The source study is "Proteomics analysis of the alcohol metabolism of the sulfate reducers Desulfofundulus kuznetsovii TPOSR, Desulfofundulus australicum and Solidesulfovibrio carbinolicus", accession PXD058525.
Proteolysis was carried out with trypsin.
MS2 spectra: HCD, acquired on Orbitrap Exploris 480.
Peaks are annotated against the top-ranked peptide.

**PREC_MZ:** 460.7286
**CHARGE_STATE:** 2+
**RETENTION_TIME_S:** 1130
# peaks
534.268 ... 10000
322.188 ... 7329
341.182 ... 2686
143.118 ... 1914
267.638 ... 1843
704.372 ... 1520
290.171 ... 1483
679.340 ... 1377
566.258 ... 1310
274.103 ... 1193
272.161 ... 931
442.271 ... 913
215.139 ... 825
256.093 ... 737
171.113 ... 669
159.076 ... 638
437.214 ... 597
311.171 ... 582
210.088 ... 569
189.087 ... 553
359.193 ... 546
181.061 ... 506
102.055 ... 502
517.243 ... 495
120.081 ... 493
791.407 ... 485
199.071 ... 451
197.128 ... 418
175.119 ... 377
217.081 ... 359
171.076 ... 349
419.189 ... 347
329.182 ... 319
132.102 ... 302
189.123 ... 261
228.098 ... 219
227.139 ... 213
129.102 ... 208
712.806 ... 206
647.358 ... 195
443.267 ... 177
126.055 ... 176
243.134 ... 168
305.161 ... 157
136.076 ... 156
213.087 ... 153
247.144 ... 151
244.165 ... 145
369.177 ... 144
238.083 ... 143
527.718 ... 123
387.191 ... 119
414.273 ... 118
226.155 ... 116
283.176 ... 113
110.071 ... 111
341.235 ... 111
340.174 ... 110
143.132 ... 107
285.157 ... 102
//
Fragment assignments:
175.119: y_1 +R
322.188: y_2 +F
437.214: y_3 +D
534.268: y_4 +P
267.638: y_4²⁺
647.358: y_5 +I
704.372: y_6 +G
791.407: y_7 +S
217.081: b_2 +ES
274.103: b_3 +G
387.191: b_4 +I
305.161: y_2-NH3
517.243: y_4-NH3
199.071: b_2-H2O
256.093: b_3-H2O
369.177: b_4-H2O
102.055: a_1
189.087: a_2
359.193: a_4
143.118: GI-CO internal
171.113: GI internal
213.087: PD internal
120.081: immonium F
Best match: ESGIPDFR, 99%
Chemical formula: C40H61N11O14
Monoisotopic mass: 919.4399 Da
Mass error: +2.9 ppm
Intensity explained: 65%
Bonds covered: 7 of 7
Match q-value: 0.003
Neutral mass: 919.443 Da
Termini: one end was not made by the enzyme